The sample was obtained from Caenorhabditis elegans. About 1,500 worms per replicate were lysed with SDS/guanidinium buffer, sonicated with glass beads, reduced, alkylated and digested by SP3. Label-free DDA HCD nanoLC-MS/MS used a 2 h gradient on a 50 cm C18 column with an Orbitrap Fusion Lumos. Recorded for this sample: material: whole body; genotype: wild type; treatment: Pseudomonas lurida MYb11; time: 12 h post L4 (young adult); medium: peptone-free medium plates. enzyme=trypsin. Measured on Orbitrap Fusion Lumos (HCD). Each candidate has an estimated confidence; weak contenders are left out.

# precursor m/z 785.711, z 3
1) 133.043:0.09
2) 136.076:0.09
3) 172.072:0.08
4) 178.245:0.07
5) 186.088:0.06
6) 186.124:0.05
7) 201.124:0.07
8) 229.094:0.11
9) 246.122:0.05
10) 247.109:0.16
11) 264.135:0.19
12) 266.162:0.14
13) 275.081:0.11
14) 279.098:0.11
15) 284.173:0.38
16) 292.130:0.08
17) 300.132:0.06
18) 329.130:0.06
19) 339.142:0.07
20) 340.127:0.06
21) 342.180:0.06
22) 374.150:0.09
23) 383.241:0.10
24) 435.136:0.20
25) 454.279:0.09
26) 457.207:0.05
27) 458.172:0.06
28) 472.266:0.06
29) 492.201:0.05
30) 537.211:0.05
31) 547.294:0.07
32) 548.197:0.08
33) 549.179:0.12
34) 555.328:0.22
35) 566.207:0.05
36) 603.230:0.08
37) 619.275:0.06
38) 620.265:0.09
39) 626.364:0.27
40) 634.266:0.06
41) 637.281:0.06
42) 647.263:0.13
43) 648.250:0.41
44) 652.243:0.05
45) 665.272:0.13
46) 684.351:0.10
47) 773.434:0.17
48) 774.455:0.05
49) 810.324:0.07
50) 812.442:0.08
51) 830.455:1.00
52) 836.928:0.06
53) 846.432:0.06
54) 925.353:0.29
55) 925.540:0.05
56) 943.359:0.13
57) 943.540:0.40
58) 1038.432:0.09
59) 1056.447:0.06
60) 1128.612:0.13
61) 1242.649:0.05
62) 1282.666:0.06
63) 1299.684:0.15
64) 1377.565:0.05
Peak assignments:
- 133.043: imm(C(cam))
- 136.076: imm(Y)
- 172.072: int GN
- 186.088: int GQ
- 229.094: int GNG
- 264.135: a2
- 266.162: y2-H2O
- 275.081: int C(cam)N
- 279.098: int YD
- 284.173: y2
- 292.130: b2
- 300.132: int NGQ
- 342.180: int IGNG
- 374.150: int C(cam)NV
- 383.241: y3
- 435.136: b3-NH3
- 454.279: y4
- 537.211: int YC(cam)NV
- 548.197: b4-H2O
- 549.179: b4-NH3
- 555.328: y5
- 566.207: b4
- 626.364: y6
- 637.281: a5
- 647.263: b5-H2O
- 648.250: b5-NH3
- 665.272: b5
- 773.434: y7
- 810.324: b6-H2O
- 812.442: y8-H2O
- 830.455: y8
- 836.928: y16-H2O++
- 925.353: b7-H2O
- 943.359: b7
- 943.540: y9
- 1038.432: b8-H2O
- 1056.447: b8
- 1128.612: y11
- 1242.649: y12
- 1282.666: y13-NH3
- 1299.684: y13
Sequence: QYC(cam)NVYDIGNGQIGFATAVHK
Match confidence: firm
Backbone bonds with an ion: 15 of 20; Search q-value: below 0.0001; Species: Caenorhabditis elegans; Observed mass: 2354.111 Da; Residues the ladder does not order: Q1-Y2, C3-N4, Y6-D7, G11-Q12, H20-K21